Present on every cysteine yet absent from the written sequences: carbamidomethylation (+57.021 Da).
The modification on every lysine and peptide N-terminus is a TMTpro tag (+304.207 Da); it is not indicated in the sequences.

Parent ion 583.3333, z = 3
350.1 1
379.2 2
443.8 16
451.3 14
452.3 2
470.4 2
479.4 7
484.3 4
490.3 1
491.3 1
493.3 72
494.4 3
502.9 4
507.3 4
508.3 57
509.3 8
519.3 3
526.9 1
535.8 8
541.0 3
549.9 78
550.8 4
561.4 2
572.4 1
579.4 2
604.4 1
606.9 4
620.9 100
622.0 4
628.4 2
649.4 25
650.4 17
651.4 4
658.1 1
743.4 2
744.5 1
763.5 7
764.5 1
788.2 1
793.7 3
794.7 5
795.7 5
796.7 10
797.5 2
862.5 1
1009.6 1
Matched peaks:
  451.3 y1 +K
  508.3 y2 +G
  579.4 y3 +A
  763.5 y5 +LA
  443.8 b5++
  493.3 b6++ +V
  549.9 b7++ +L
  620.9 b9++ +AA
  649.4 b10++ +G
  484.3 b6-H2O++
  541.0 b7-H2O++
  452.3 y1 isotope
  509.3 y2 isotope
  764.5 y5 isotope
Assignment: AN[Deamidated]HEEVLAAGK, probability 0.95
Monoisotopic mass: 1746.9761 Da
Mass error: +1.1 ppm
Share of listed intensity explained: 78%
Precursor neutral mass: 1746.978 Da

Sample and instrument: The sample is from Homo sapiens. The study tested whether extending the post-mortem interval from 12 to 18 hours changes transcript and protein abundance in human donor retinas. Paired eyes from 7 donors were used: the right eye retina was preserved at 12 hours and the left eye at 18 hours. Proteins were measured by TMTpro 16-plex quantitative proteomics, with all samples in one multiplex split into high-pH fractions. The proteins were cleaved with trypsin. The measurements used Orbitrap Eclipse as the mass spectrometer and CID for fragmentation. Low-resolution MS/MS; allow 0.5 m/z on fragment masses.